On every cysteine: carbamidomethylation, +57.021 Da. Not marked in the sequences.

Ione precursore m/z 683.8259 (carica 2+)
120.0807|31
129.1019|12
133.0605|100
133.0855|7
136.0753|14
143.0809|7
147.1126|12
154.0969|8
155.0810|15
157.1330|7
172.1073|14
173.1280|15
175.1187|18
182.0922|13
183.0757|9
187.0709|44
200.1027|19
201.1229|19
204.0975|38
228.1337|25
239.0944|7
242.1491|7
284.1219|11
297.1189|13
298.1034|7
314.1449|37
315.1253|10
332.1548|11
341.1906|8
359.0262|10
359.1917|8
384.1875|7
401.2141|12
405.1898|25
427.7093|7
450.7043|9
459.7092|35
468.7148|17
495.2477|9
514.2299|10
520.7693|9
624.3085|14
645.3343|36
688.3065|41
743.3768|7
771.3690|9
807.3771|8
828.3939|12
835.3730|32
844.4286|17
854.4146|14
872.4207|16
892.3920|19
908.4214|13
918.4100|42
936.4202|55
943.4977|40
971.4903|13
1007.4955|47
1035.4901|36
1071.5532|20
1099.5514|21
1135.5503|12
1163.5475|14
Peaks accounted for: imm F (120.0807) | y(1) (133.0605) | internal PG (155.0810) | internal QA-28 (172.1073) | internal TV-28 (173.1280) | y(2)-17 (187.0709) | internal QA (200.1027) | internal TV (201.1229) | y(2) (204.0975) | internal VQ (228.1337) | internal PGE (284.1219) | y(3)-18 (314.1449) | y(3)-17 (315.1253) | y(3) (332.1548) | b(3)-64 (341.1906) | b(3) (405.1898) | b(8)-18^2 (459.7092) | b(8)^2 (468.7148) | b(6)-64 (624.3085) | b(6) (688.3065) | a(7) (807.3771) | b(7) (835.3730) | b(8)-64 (872.4207) | a(8) (908.4214) | b(8)-18 (918.4100) | b(8) (936.4202) | b(9)-64 (971.4903) | a(9) (1007.4955) | b(9) (1035.4901) | b(10)-64 (1099.5514) | a(10) (1135.5503) | b(10) (1163.5475)
Candidates:
1. M[+15.9949]TRPGEFTVQAN (0.98)
Mods: oxidation on M1 | Chemical formula: C57H91N17O20S | Precursor mass error: +1.9 ppm | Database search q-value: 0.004 | Observed mass: 1365.637 Da | Termini: one end was not made by the enzyme | Order taken from the database: M1-R3, P4-E6

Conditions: Enzymatic digestion was performed using trypsin. The instrument in this experiment was Q Exactive HF; ions were fragmented by HCD.